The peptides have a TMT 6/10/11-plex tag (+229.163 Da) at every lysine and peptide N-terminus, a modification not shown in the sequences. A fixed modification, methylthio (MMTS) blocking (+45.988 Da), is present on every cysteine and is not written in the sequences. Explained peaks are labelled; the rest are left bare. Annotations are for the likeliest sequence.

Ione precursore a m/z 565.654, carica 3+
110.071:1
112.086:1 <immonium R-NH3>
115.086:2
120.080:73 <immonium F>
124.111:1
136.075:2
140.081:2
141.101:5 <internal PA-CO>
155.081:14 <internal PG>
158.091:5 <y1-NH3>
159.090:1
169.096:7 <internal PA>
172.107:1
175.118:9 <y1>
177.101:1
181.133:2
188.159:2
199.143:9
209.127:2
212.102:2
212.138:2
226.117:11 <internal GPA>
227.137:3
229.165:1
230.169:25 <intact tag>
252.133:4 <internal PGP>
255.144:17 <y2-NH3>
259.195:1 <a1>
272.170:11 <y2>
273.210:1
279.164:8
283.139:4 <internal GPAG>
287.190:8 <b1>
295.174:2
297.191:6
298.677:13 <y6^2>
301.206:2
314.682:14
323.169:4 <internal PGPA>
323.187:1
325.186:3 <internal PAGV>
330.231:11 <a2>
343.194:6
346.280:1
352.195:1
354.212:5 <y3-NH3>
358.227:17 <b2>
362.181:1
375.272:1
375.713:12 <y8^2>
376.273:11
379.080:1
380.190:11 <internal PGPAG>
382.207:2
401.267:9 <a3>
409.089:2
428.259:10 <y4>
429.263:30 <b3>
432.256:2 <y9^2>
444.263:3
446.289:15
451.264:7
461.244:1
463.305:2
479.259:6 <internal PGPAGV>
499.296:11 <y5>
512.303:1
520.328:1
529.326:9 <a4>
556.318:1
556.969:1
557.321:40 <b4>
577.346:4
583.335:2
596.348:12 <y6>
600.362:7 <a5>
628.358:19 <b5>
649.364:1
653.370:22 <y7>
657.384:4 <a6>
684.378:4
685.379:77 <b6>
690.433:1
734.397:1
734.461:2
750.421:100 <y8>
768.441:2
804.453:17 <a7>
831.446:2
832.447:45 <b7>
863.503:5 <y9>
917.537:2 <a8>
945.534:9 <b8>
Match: GAAQAGFLPGPAGVPR [confident]
PTMs: only the fixed ones; Theoretical neutral mass: 1693.9467 Da; Intensity explained: 83%; Bonds covered: 14 of 15; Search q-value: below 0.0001; Source protein: Exocyst complex component 8 (Exoc8, O54924); Precursor neutral mass: 1693.940 Da; Residues whose order the peaks leave open: G13-V14

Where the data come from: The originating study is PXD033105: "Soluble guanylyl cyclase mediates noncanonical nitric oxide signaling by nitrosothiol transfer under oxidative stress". The study's record names Mus musculus and Rattus norvegicus. The protease used was trypsin. Instrument: Q Exactive HF.